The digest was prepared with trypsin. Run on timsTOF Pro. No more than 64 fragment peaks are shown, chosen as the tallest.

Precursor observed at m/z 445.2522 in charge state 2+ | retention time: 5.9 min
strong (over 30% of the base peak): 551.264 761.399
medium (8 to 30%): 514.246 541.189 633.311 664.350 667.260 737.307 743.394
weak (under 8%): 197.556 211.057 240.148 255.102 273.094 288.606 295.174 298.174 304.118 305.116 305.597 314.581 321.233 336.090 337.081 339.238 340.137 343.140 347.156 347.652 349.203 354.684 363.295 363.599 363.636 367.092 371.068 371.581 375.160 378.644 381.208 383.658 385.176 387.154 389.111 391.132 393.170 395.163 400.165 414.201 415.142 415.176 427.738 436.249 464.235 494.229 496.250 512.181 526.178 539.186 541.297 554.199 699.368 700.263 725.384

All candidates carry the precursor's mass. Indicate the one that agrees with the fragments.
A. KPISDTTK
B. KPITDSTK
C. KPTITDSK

(A)
b and y ions matched to peaks: 9 for A, 6 for B and 4 for C.

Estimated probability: 0.99
What each peak is: internal-PIS at 298.174, b3-H2O at 321.233, b3 at 339.238, y3 at 349.203, y7^2+ at 381.208, precursor-H2O^2+ at 436.249, y4 at 464.235, internal-PISDT at 514.246, b5 at 541.297, y5 at 551.264, y6 at 664.350, b7-H2O at 725.384, b7 at 743.394, y7 at 761.399